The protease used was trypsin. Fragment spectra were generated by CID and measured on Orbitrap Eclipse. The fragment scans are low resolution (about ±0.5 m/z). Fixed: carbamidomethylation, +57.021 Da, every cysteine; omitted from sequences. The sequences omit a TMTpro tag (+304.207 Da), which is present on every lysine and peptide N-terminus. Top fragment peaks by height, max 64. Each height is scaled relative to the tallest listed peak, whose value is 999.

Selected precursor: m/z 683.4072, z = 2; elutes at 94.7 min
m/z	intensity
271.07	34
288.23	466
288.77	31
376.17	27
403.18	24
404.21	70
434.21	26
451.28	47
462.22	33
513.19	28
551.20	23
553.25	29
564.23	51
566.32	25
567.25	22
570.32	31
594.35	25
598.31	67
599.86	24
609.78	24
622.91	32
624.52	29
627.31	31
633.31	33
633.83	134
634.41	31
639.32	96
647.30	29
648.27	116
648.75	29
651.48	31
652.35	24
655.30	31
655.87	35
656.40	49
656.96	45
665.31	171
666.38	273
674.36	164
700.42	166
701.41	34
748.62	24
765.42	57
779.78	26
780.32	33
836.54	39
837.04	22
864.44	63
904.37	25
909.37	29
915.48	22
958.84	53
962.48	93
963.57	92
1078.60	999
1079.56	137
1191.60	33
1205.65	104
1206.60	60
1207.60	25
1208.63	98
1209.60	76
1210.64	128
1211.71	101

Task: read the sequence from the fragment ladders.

The 2+ precursor at m/z 683.4072 corresponds to a neutral mass of 1364.800 Da.

The y series is read from the C-terminus and starts from water plus a proton (19.018):
y2 288.23: +269.21 = maybe L/I + R; order not shown
y3 403.18: +114.95 = D
y ion 700.42: +297.24 = maybe C(+57.02) + H; order not shown
y ion 962.48: +262.06 = maybe D + F, or D + M(+15.99), or M + M, or V + Y; order not shown
Taking the last y ion from MH+ leaves 403.33 = V with the terminal +304.21

b series from the N-terminal end, starting value H+ (1.007):
b1 404.21: +403.20 = V with the terminal +304.21
b3 666.38: +262.17 = maybe D + F, or D + M(+15.99), or M + M, or V + Y; order not shown
b4 765.42: +99.04 = V
b5 864.44: +99.02 = V
b6 963.57: +99.13 = V
b7 1078.60: +115.03 = D
b8 1191.60: +113.00 = L/I
Whole peptide (MH+, less water) minus the last b ion: 156.20 = R

What the steps support is V<262.17>VVVDLR; they leave the rest open. Any L could be I.

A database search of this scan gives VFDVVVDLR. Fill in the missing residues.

FD accounts for the 262.17 gap (calc. 262.095).
Its calculated mass is 1364.799 Da, and the precursor gives 1364.800.

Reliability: confident
Marked peaks: 288.23: y2, 403.18: y3, 700.42: y6, 962.48: y8, 404.21: b1, 666.38: b3, 765.42: b4, 864.44: b5, 963.57: b6, 1078.60: b7, 1191.60: b8, 271.07: y2-NH3, 648.27: b3-H2O, 836.54: a5, 674.36: prec-H2O++, 701.41: y6 iso1, 1079.56: b7 iso1